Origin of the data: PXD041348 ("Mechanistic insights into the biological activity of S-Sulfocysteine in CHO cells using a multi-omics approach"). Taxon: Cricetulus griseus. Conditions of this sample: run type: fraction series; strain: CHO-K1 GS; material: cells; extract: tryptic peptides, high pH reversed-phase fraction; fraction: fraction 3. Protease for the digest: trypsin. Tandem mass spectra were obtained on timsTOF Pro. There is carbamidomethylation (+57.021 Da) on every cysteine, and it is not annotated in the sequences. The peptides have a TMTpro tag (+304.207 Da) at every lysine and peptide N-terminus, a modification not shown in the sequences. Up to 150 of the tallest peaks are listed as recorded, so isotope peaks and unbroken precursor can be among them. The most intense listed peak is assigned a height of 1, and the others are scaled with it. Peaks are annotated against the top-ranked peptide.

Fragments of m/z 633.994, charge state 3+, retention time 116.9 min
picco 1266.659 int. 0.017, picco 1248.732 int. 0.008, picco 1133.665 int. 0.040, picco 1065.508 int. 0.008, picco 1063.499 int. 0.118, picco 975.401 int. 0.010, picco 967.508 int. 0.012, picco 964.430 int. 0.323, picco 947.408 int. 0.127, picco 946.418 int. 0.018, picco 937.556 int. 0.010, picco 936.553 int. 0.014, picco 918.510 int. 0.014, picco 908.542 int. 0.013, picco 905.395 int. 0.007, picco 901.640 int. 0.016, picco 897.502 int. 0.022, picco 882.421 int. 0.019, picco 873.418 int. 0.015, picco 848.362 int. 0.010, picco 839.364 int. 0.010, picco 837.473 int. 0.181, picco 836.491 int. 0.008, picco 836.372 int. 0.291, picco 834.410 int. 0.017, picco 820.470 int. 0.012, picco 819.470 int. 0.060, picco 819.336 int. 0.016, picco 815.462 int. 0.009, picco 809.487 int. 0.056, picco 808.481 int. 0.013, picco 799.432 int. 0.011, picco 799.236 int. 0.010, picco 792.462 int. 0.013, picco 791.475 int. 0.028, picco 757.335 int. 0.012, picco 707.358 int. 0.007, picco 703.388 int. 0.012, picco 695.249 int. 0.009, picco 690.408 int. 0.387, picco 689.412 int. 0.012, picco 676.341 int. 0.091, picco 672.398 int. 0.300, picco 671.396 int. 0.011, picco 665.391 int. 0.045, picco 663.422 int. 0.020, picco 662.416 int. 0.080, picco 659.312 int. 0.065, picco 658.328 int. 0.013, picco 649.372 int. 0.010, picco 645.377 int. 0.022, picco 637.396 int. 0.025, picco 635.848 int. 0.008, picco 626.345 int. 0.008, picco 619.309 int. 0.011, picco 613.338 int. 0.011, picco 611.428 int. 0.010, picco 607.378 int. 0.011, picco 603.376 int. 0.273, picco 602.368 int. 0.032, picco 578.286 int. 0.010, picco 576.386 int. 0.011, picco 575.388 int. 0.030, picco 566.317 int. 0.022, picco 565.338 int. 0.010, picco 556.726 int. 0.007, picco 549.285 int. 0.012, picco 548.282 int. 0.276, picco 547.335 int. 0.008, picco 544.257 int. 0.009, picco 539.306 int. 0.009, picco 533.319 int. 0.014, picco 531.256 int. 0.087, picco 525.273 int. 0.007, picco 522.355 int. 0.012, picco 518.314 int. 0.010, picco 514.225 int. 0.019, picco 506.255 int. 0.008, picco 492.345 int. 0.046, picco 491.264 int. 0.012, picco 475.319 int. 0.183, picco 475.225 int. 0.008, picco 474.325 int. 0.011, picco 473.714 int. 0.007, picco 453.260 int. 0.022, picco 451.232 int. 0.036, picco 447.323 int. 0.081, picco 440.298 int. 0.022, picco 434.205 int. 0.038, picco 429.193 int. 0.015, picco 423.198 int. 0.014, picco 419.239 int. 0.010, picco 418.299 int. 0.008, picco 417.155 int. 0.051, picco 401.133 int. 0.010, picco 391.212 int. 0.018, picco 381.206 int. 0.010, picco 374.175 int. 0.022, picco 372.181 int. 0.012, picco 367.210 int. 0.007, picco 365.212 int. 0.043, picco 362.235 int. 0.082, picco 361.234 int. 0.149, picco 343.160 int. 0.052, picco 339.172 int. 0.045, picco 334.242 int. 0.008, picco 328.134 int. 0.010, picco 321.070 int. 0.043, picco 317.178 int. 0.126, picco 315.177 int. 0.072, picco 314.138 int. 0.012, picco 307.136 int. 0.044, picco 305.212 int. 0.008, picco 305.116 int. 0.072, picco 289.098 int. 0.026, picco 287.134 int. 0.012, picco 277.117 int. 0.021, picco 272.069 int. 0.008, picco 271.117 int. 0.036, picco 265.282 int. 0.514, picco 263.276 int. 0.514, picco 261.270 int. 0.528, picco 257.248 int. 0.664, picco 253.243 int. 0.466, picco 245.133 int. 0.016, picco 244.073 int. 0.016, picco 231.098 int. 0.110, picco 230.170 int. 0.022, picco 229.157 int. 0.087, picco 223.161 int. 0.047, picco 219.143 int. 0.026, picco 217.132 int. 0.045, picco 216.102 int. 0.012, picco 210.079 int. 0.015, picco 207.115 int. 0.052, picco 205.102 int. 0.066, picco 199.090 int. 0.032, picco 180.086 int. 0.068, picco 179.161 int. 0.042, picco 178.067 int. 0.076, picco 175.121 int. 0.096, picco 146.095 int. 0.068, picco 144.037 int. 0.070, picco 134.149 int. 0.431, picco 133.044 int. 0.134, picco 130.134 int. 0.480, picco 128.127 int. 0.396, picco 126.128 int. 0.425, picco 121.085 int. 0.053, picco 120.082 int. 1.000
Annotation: 175.121 [y1], 451.232 [y3], 548.282 [y4], 676.341 [y5], 836.372 [y6], 964.430 [y7], 1063.499 [y8], 475.319 [b2], 603.376 [b3], 690.408 [b4], 837.473 [b5], 936.553 [b6], 287.134 [y2-17], 434.205 [y3-17], 531.256 [y4-17], 658.328 [y5-18], 659.312 [y5-17], 819.336 [y6-17], 946.418 [y7-18], 947.408 [y7-17], 473.714 [y7-18^2+], 672.398 [b4-18], 819.470 [b5-18], 334.242 [a1], 447.323 [a2], 575.388 [a3], 662.416 [a4], 809.487 [a5], 277.117 [int FE], 289.098 [int QC], 417.155 [int QCQ], 120.082 [F immonium], 133.044 [C(cam) immonium], 305.212 [intact tag], 126.128 [tag reporter], 128.127 [tag reporter], 130.134 [tag reporter], 134.149 [tag reporter], 121.085 [F immonium iso1], 549.285 [y4 iso1], 576.386 [a3 iso1], 663.422 [a4 iso1], 820.470 [b5-18 iso1], 937.556 [b6 iso1]
First choice: GLQSFVQCQPFER
Confidence in the match: 99%
Other candidates: none
Matched intensity: 54%
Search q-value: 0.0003
Order not shown by the fragments: G1-L2, F11-E12